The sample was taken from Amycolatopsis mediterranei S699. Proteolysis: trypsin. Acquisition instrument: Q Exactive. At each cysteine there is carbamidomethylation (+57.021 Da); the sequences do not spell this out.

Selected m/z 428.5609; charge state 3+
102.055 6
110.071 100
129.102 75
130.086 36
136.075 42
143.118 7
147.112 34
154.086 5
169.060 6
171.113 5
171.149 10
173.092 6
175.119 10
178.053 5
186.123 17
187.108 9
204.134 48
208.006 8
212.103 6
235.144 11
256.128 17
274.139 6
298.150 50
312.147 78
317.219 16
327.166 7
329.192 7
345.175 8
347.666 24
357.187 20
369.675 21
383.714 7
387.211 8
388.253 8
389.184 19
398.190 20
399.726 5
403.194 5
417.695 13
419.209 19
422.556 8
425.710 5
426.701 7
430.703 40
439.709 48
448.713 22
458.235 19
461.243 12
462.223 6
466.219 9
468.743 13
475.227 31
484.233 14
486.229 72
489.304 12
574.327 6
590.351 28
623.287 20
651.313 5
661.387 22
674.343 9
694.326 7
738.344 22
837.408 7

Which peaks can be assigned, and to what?
y1+ +K = 147.112, y2+ +G = 204.134, y3+ +L = 317.219, y4+ +A = 388.253, y5+ +T = 489.304, y6+ +T = 590.351, y7+ +A = 661.387, y8++ +H = 399.726, b3+ +RAE = 357.187, b4+ +E = 486.229, b5+ +H = 623.287, b5++ = 312.147, b6+ +A = 694.326, b6++ = 347.666, b7++ +T = 398.190, b8++ +T = 448.713, b9++ +A = 484.233, y1-H2O+ = 129.102, y1-NH3+ = 130.086, y2-H2O+ = 186.123, y2-NH3+ = 187.108, b7-H2O++ = 389.184, b8-H2O++ = 439.709, b9-H2O++ = 475.227, a3+ = 329.192, a4+ = 458.235, precursor-H2O+++ = 422.556, int. LG-CO = 143.118, int. LG = 171.113, int. AT = 173.092, int. ATT-H2O = 256.128, int. ATT = 274.139, int. ATTA = 345.175, E immonium = 102.055, H immonium = 110.071

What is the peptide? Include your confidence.
RAEEHATTALGK - 0.99

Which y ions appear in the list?
y1, y2, y3, y4, y5, y6, y7 and y8.

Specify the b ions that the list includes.
b3, b4, b5, b6, b7, b8 and b9.

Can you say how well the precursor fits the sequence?
We calculate m/z 428.5616, so the error is -1.6 ppm.

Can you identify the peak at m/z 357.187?
m/z 357.187 = b3+; the first 3 residues (RAE), charge 1+.